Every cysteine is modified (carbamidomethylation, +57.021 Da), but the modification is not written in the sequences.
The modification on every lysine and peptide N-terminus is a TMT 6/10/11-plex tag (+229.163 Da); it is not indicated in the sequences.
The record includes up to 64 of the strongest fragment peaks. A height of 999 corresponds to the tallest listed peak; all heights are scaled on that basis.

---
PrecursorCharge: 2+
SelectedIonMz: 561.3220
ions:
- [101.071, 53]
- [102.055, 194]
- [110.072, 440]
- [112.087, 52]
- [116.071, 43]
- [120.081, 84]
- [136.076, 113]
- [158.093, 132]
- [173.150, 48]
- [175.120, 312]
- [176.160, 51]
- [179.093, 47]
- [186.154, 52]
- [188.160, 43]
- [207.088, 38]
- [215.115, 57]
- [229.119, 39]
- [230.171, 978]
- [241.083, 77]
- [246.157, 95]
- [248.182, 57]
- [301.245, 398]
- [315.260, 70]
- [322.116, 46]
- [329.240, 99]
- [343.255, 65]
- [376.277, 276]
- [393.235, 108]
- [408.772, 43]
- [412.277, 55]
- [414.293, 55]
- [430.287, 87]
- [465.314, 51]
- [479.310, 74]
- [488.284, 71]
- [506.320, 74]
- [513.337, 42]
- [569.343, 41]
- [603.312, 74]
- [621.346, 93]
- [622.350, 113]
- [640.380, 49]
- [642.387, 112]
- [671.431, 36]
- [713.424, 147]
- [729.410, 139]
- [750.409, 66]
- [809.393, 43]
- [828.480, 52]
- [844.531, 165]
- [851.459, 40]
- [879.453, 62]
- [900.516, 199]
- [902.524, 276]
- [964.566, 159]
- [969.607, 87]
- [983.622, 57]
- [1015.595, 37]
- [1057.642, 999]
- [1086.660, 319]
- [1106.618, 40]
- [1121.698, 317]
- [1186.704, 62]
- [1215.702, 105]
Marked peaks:
ion	m/z
y1	175.120
b1	329.240
y1-NH3	158.093
y2-NH3	215.115
y7-CH4SO	729.410
b2-CH4SO	412.277
b4-CH4SO	642.387
b5-CH4SO	713.424
a1	301.245
imm(R-NH3)	112.087
tag ion	230.171
Rank 1: VM(+15.99)MVALGR
Conf.: tentative
Lower-ranked matches: VMM(+15.99)VALGR (tentative)
The site of the modification is ambiguous.
Protein: mRNA turnover protein 4 homolog (MRTO4, Q9UKD2); Residues: 72-79

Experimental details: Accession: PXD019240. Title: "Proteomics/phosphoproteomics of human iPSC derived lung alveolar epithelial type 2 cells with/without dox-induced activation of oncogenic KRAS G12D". The material is from Homo sapiens. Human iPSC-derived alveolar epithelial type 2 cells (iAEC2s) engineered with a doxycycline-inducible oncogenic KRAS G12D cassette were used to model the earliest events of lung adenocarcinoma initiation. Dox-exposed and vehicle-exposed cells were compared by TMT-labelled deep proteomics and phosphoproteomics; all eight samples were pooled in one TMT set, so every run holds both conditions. Sample details: strain: iPSC line with NKX2-1 GFP and SFTPC tdTomato reporters; material: iPSC-derived alveolar epithelial type 2 cells; genotype: doxycycline-inducible KRAS G12D in AAVS1; extract: whole proteome; tmt mix: doxycycline vs vehicle. Protease for the digest: trypsin. Acquisition was done on Q Exactive HF-X. Charge deconvolution was applied to those fragments whose charge was readable.